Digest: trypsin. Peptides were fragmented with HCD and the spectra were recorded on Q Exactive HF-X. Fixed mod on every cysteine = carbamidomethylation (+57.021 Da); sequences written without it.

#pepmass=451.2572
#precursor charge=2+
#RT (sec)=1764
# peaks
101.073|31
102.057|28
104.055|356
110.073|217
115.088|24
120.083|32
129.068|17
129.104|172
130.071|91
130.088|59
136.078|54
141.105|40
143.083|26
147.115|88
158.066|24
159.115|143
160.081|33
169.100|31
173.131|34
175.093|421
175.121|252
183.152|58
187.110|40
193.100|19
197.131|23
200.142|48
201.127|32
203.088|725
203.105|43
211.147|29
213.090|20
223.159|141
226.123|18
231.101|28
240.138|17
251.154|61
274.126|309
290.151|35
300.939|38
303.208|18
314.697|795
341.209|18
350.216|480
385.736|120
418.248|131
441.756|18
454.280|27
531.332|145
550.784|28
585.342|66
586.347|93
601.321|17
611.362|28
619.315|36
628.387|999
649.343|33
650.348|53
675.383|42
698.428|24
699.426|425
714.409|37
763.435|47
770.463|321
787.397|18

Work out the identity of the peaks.
175.121 (y1), 290.151 (y2), 418.248 (y3), 531.332 (y4), 628.387 (y5), 314.697 (y5²⁺), 699.426 (y6), 350.216 (y6²⁺), 770.463 (y7), 385.736 (y7²⁺), 203.088 (b2), 274.126 (b3), 611.362 (y5-NH3), 341.209 (y6-H2O²⁺), 175.093 (a2), 115.088 (internal AA-CO), 141.105 (internal AP-CO), 143.083 (internal AA), 169.100 (internal AP), 183.152 (internal PL-CO), 211.147 (internal PL), 240.138 (internal AAP), 104.055 (immonium M)

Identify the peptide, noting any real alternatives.
1. MAAPLKDR | 99%

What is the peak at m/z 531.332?
m/z 531.332 is y4: the last 4 residues (LKDR), charge 1+.